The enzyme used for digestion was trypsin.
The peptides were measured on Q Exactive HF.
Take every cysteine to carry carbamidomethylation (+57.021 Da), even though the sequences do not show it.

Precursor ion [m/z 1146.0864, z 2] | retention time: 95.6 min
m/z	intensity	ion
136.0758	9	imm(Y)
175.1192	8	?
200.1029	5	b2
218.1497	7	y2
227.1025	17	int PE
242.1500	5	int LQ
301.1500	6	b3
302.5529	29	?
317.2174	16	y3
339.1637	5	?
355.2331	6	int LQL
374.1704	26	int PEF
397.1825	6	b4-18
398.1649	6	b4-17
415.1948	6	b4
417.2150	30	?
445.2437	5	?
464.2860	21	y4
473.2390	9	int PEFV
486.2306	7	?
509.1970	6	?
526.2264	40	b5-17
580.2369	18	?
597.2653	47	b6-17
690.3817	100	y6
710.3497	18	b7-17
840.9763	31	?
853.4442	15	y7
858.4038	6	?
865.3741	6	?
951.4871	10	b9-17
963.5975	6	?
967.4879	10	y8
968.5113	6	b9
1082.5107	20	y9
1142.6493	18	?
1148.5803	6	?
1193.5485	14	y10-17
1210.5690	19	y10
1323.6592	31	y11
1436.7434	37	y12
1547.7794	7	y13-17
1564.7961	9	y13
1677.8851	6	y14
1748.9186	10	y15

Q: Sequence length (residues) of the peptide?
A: Residues: 20.

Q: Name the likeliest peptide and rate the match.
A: QATNQALQLLQDNYPEFVAK (prob. 0.99)

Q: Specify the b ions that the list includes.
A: b2, b3, b4 and b9.

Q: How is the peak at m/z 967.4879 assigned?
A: m/z 967.4879: y8, the last 8 residues (NYPEFVAK), charge 1+.

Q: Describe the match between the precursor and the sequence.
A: Compared with the calculated m/z (1146.0870), the error amounts to -0.5 ppm.